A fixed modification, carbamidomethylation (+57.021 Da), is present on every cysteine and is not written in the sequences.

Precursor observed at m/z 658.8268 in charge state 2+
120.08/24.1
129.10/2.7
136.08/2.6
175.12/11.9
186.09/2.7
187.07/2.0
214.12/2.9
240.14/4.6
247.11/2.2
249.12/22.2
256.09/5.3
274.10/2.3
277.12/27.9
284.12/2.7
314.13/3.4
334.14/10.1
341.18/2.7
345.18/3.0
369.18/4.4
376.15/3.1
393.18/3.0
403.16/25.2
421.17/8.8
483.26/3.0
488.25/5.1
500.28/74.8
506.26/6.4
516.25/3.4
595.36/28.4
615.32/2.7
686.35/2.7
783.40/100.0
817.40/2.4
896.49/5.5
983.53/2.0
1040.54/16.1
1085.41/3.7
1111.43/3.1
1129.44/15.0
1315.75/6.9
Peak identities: y7 at 783.40; y4 at 500.28; b2 at 277.12; b4-H2O at 403.16; imm F at 120.08; a2 at 249.12; y10 at 1040.54; y1 at 175.12; b3 at 334.14; b4 at 421.17; y8 at 896.49; b5-H2O at 516.25; y4-NH3 at 483.26; a4 at 393.18; y5 at 615.32; y6 at 686.35; int PAD at 284.12; int EG at 187.07; y9 at 983.53
Call: FEGSIPADPVER (prob. 99%)
Modified residues: none
Mass error: -1.4 ppm
Share of listed intensity explained: 76%
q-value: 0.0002
Measured neutral mass: 1315.639 Da
Residues whose order the peaks leave open: F1-E2, P9-E11

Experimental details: Sampled organism(s): Sordaria macrospora. Mycelium ground in liquid nitrogen, lysed, SDS-denatured; biotinylated proteins enriched on Strep-Tactin Sepharose, short SDS-PAGE, in-gel trypsin digest, C18 StageTips; nanoLC C18 50 cm, Q Exactive HF, HCD, label-free quantification (MaxQuant). Conditions of this sample: material: mycelium; medium: Sordaria Westergaard's medium with 50 nM biotin and 40 mg/L arginine; time: 4 days growth; treatment: biotin boost 10 µM, 30 min; extract: biotin affinity purification (Strep-Tactin). For digestion, trypsin was used. The instrument used was Q Exactive HF. These are deconvoluted peaks, so an ion of higher charge, the precursor included, can appear at its 1+ m/z.